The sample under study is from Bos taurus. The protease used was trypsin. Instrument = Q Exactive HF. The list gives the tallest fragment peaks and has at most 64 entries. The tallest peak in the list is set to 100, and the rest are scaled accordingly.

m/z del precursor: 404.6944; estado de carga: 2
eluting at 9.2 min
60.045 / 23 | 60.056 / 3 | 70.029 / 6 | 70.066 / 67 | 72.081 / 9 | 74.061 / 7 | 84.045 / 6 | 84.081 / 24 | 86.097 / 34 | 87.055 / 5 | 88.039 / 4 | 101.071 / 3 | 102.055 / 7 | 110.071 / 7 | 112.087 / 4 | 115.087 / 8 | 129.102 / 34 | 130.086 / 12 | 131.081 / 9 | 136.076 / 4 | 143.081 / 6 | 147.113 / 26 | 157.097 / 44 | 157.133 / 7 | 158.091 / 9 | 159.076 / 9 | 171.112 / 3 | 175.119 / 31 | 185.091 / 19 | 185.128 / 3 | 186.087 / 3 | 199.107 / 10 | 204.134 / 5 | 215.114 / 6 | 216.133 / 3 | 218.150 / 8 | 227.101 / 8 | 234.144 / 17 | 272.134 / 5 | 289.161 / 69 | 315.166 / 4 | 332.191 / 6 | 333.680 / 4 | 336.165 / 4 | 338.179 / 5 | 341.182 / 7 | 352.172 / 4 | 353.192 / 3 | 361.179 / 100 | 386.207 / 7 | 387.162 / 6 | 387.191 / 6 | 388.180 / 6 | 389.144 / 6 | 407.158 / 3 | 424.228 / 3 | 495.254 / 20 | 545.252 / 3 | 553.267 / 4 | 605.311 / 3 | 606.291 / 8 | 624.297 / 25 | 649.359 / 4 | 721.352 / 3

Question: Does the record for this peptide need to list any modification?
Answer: No modification to report.

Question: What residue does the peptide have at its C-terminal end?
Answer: Lysine, K.

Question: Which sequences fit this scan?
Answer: SPEYNAK
Confidence: 99%

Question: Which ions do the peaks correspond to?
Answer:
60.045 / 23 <a1> | 60.056 / 3 <none> | 70.029 / 6 <none> | 70.066 / 67 <imm P> | 72.081 / 9 <none> | 74.061 / 7 <none> | 84.045 / 6 <imm E-18> | 84.081 / 24 <imm K-17> | 86.097 / 34 <none> | 87.055 / 5 <imm N> | 88.039 / 4 <none> | 101.071 / 3 <none> | 102.055 / 7 <imm E> | 110.071 / 7 <none> | 112.087 / 4 <none> | 115.087 / 8 <none> | 129.102 / 34 <y1-18> | 130.086 / 12 <y1-17> | 131.081 / 9 <none> | 136.076 / 4 <imm Y> | 143.081 / 6 <none> | 147.113 / 26 <y1> | 157.097 / 44 <a2> | 157.133 / 7 <none> | 158.091 / 9 <int. NA-28> | 159.076 / 9 <none> | 171.112 / 3 <none> | 175.119 / 31 <none> | 185.091 / 19 <b2> | 185.128 / 3 <none> | 186.087 / 3 <int. NA> | 199.107 / 10 <int. PE-28> | 204.134 / 5 <none> | 215.114 / 6 <none> | 216.133 / 3 <none> | 218.150 / 8 <y2> | 227.101 / 8 <int. PE> | 234.144 / 17 <none> | 272.134 / 5 <none> | 289.161 / 69 <none> | 315.166 / 4 <y3-17> | 332.191 / 6 <y3> | 333.680 / 4 <none> | 336.165 / 4 <none> | 338.179 / 5 <none> | 341.182 / 7 <none> | 352.172 / 4 <y6-18(2+)> | 353.192 / 3 <none> | 361.179 / 100 <y6(2+)> | 386.207 / 7 <none> | 387.162 / 6 <none> | 387.191 / 6 <none> | 388.180 / 6 <none> | 389.144 / 6 <int. EYN-18> | 407.158 / 3 <int. EYN> | 424.228 / 3 <none> | 495.254 / 20 <y4> | 545.252 / 3 <none> | 553.267 / 4 <none> | 605.311 / 3 <none> | 606.291 / 8 <y5-18> | 624.297 / 25 <y5> | 649.359 / 4 <none> | 721.352 / 3 <y6>

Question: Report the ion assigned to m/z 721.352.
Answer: At m/z 721.352: y6, corresponding to the last 6 residues (PEYNAK), charge 1+.

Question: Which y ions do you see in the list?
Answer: y1, y2, y3, y4, y5 and y6.

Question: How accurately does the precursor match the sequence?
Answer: Expected m/z 404.6954; deviation -2.5 ppm.

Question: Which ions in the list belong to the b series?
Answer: b2.